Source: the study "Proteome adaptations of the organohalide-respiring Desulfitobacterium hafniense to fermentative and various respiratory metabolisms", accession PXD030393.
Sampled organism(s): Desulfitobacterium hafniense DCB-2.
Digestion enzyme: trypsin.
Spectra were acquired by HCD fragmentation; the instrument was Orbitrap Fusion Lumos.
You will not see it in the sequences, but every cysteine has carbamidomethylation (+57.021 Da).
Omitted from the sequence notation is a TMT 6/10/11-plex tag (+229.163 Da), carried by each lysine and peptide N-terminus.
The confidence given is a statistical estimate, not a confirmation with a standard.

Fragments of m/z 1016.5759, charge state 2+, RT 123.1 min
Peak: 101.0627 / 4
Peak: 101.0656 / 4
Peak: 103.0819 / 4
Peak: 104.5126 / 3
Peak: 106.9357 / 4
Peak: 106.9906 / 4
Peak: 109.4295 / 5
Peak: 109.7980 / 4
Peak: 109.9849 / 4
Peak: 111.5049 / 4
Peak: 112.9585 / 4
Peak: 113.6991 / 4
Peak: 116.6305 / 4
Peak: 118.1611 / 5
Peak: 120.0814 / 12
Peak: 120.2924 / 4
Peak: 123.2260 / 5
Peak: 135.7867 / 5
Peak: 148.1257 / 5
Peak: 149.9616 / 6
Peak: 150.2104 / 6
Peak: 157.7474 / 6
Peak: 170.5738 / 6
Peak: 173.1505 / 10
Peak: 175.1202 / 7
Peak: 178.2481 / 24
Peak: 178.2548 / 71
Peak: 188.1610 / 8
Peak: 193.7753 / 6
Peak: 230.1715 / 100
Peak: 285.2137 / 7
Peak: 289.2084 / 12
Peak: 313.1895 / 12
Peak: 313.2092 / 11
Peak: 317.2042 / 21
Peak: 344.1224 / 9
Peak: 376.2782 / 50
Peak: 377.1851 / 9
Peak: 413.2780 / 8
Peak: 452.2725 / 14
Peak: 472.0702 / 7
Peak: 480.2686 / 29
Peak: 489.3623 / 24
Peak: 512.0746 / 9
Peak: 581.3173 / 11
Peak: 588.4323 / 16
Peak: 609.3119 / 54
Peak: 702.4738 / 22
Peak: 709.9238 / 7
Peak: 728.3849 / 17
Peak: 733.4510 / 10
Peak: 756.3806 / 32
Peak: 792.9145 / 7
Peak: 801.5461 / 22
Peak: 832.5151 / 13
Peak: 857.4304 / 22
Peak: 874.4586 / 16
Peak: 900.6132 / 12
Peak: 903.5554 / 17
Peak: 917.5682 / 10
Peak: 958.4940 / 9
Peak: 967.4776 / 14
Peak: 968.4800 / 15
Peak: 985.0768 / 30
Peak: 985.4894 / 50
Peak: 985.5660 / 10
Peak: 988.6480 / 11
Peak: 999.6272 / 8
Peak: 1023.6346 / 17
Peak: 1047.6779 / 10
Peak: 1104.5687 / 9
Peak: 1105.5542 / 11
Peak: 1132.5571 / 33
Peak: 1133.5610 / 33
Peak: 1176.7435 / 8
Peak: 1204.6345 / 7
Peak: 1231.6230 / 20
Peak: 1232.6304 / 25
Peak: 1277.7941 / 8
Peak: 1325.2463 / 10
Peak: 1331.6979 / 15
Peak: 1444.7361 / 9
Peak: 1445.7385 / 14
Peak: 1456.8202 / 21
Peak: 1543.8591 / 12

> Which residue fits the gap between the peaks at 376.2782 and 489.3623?
It works out to 113.0841, which fits leucine or isoleucine (L/I) (residue mass 113.0841).

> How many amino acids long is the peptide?
The peptide has 13 residues.

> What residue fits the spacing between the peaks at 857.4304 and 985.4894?
Observed difference: 128.0590. Matching residue: glutamine (Q). Residue mass: 128.0586.

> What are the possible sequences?
SYEFTQFVVNVLK (0.90)

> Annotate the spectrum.
120.0814	F immonium
230.1715	whole tag
289.2084	a(1)
313.1895	VVN internal
317.2042	b(1)
376.2782	y(1)
377.1851	FTQ internal
452.2725	a(2)
480.2686	b(2)
489.3623	y(2)
581.3173	a(3)
588.4323	y(3)
609.3119	b(3)
702.4738	y(4)
728.3849	a(4)
756.3806	b(4)
801.5461	y(5)
857.4304	b(5)
900.6132	y(6)
967.4776	b(6)-H2O
968.4800	b(6)-H2O isotope
985.4894	b(6)
1047.6779	y(7)
1104.5687	a(7)
1132.5571	b(7)
1133.5610	b(7) isotope
1231.6230	b(8)
1232.6304	b(8) isotope
1444.7361	b(10)
1445.7385	b(10) isotope

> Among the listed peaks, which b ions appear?
b1, b2, b3, b4, b5, b6, b7, b8 and b10.